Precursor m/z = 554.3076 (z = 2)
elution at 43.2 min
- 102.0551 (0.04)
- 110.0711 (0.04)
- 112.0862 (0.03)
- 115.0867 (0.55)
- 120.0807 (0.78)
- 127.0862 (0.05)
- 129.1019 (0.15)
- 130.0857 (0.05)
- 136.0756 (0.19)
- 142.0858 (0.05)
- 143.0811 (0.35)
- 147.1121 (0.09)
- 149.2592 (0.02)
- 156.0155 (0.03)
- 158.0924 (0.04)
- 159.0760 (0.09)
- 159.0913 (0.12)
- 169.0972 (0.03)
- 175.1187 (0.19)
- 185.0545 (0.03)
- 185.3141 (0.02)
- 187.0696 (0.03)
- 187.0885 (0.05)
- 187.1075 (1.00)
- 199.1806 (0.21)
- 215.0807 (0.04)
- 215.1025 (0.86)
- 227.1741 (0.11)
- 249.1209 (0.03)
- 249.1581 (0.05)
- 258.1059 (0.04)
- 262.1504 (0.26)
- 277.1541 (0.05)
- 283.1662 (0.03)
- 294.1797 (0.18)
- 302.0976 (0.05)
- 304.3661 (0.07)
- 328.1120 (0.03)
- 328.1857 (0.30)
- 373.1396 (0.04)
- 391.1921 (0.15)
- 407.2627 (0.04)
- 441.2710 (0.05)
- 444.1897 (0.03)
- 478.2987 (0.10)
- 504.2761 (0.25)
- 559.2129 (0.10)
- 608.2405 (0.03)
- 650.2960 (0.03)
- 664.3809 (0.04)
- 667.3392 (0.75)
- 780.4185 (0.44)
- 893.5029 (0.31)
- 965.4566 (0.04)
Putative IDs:
#1 DVLLYLESR - confident
Formula: C50H82N12O16
Precursor mass error: +3.1 ppm
Protein: Nop domain-containing protein (PCOR1329_LOCUS63086, A0ABN9W513)
Neutral mass: 1106.601 Da
Stretches of unproven order: D1-V2
Interpreted peaks: 187.1075: a2 | 215.1025: b2 | 667.3392: y5 | 780.4185: y6 | 893.5029: y7 | 328.1857: b3 | 262.1504: y2 | 504.2761: y4 | 199.1806: int LL-CO | 175.1187: y1 | 136.0756: immonium Y | 391.1921: y3 | 227.1741: int LL | 277.1541: int LY | 249.1581: int LY-CO | 441.2710: b4 | 102.0551: immonium E | 158.0924: y1-NH3 | 112.0862: immonium R-NH3

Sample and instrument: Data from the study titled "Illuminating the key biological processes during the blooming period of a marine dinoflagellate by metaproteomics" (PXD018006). The sample was taken from Prorocentrum donghaiense. Experimental condition: material: cells (field phytoplankton); setting: coastal sea, dinoflagellate bloom area; extract: tryptic peptides, high-pH reversed-phase fraction. The digest was prepared with trypsin. Instrument: Q Exactive HF; fragmentation: HCD.